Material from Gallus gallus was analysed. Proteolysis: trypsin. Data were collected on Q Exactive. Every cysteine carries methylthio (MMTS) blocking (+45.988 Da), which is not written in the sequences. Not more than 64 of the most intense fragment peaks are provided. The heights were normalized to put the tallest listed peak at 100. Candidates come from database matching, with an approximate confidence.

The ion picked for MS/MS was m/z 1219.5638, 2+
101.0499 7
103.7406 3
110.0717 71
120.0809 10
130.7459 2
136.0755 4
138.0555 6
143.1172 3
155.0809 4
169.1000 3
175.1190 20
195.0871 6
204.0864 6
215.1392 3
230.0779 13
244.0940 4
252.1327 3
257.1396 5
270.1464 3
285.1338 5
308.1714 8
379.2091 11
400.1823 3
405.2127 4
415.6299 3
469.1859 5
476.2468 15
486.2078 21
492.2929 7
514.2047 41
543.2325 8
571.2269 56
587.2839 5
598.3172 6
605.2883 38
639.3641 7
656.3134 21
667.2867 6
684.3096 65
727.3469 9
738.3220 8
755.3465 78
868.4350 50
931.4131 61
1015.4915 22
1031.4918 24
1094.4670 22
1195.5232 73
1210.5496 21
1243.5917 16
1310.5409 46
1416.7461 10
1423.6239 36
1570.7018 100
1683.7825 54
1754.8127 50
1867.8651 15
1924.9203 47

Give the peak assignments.
y_1 (175.12), y_3 (405.21), y_4 (476.25), y_5 (605.29), y_8 (931.41), y_9 (1094.47), y_10 (1195.52), y_11 (1310.54), y_12 (1423.62), y_13 (1570.70), y_14 (1683.78), y_15 (1754.81), y_17 (1924.92), y_18(2+) (1031.49), b_2 (230.08), b_4 (514.20), b_5 (571.23), b_6 (684.31), b_7 (755.35), b_8 (868.44), b_9 (1015.49), b_11 (1243.59), y_5-H2O (587.28), b_6-NH3 (667.29), b_7-NH3 (738.32), a_4 (486.21), a_5 (543.23), a_6 (656.31), a_7 (727.35), prec-H2O(2+) (1210.55), int HG (195.09), int FH-CO (257.14), int FH (285.13), int HGL (308.17), int HGLA (379.21), H immonium (110.07), F immonium (120.08), Y immonium (136.08)

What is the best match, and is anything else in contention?
DNFHGLAIFLDTYPNDEATER (prob. 99%)

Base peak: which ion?
The annotation at m/z 1570.7018 is y_13, which stands for the last 13 residues (FLDTYPNDEATER), charge 1+.

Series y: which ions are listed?
y1, y3, y4, y5, y8, y9, y10, y11, y12, y13, y14, y15, y17 and y18.

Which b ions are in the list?
b2, b4, b5, b6, b7, b8, b9 and b11.